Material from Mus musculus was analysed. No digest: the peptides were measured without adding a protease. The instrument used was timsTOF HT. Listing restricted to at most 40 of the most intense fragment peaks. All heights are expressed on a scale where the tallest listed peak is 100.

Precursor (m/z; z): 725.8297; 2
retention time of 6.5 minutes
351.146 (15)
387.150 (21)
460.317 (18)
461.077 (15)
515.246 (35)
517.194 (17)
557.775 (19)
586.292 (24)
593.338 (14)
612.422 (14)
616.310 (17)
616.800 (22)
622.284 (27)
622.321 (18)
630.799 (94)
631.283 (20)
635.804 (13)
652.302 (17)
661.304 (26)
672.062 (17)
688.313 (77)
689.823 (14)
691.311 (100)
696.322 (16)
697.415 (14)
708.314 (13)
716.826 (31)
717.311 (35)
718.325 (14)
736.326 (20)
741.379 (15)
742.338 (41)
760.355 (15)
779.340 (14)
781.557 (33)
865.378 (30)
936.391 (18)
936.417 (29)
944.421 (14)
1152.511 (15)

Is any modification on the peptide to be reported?
Yes, it has acetylation on the N-terminus.

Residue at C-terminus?
Glycine, written G.

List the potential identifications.
[Acetyl]-SQEKASSPSGKMDG (near certain, 99%)

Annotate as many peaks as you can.
b3 387.15
b4 515.25
b5 586.29
b12-NH3++ 622.28
b12++ 630.80
y13-H2O++ 652.30
y13++ 661.30
b13++ 688.31
y7 691.31
prec-H2O++ 716.83
prec-NH3++ 717.31
b7-H2O 742.34
b7 760.36
y9 865.38
y10 936.42
b9 944.42